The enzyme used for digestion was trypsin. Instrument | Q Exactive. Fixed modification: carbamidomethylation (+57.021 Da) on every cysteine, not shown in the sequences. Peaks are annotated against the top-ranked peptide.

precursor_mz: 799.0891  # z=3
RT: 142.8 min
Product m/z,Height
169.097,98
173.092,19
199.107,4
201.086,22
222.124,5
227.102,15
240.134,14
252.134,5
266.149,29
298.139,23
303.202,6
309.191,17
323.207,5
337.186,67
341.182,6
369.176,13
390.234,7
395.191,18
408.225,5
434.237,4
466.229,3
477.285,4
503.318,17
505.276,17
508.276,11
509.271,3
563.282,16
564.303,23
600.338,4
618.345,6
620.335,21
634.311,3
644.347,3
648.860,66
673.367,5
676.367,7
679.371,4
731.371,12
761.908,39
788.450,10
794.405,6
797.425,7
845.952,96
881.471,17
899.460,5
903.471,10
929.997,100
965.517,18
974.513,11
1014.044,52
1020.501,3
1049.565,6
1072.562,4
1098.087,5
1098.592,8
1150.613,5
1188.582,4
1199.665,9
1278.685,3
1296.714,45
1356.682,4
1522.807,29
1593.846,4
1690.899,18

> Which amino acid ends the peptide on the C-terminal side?
Lysine (K)

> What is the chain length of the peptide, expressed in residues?
It contains 25 residues.

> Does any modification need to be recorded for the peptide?
None to report.

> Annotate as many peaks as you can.
169.097 -> int(PA); 173.092 -> a2; 199.107 -> int(EP-CO); 201.086 -> b2; 227.102 -> int(EP); 240.134 -> int(APA); 266.149 -> int(PAP); 298.139 -> b3; 303.202 -> y3; 323.207 -> int(PPK); 337.186 -> int(PAPA); 341.182 -> a4; 369.176 -> b4; 390.234 -> y4; 395.191 -> int(EPAP); 434.237 -> int(PAPAP); 466.229 -> b5; 503.318 -> y5; 505.276 -> int(PAPAPA); 509.271 -> int(PPKAD); 563.282 -> int(PAPAPE); 600.338 -> y12++; 618.345 -> y6; 620.335 -> int(PEPPKA); 648.860 -> y13++; 761.908 -> y15++; 788.450 -> y8; 797.425 -> y16++; 845.952 -> y17++; 881.471 -> y18++; 903.471 -> y9; 929.997 -> y19++; 965.517 -> y20++; 974.513 -> y10; 1014.044 -> y21++; 1049.565 -> y22++; 1098.087 -> y23++; 1098.592 -> y23++ 13C; 1199.665 -> y12; 1296.714 -> y13; 1522.807 -> y15; 1593.846 -> y16; 1690.899 -> y17

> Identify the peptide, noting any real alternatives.
#1 AEPAPAPAPAPEPPKADAVDLSGVK | almost certain, 99%